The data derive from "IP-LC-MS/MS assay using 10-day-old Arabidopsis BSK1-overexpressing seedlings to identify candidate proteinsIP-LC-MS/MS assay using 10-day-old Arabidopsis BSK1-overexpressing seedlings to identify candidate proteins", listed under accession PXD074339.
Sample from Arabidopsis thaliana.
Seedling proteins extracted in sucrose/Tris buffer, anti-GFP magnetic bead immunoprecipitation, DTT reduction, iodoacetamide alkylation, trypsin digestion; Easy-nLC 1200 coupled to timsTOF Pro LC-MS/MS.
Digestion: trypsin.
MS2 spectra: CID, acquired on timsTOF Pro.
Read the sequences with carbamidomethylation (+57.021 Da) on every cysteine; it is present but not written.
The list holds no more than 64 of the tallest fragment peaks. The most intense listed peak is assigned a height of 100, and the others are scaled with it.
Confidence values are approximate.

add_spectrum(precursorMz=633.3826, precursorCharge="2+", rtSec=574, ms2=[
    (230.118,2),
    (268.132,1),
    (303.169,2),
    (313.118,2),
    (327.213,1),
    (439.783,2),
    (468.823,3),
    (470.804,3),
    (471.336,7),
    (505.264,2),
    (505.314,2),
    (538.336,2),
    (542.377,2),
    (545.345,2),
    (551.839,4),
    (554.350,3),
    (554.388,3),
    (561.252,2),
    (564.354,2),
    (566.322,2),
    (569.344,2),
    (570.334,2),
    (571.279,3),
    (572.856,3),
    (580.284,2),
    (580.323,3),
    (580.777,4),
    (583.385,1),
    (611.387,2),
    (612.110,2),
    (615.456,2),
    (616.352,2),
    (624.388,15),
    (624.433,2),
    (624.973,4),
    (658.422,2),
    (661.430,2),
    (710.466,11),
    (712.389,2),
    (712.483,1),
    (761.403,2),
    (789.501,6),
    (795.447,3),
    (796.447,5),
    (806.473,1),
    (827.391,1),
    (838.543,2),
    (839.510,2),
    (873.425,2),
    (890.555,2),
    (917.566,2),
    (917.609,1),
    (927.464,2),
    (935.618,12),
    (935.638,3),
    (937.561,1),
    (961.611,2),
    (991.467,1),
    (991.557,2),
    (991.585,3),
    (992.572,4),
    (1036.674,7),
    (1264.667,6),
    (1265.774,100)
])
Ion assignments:
  471.336 y4
  542.377 y5 +A
  710.466 y7 +PA
  935.618 y9 +PK
  1036.674 y10 +T
  554.350 y11^2 +A
  230.118 b3 +SAA
  795.447 b9
  991.557 b11 +PV
  545.345 y11-18^2
  624.388 precursor-18^2
  1265.774 precursor
  564.354 PAAPVK internal
Best match: SAATPKPAAPVKK (confidence 99%)
Calculated mass: 1264.7503 Da
Bonds covered: 7 of 12
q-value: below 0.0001
Precursor neutral mass: 1264.751 Da
Residues whose order the peaks leave open: S1-A2, P5-K6, P7-A8, P10-V11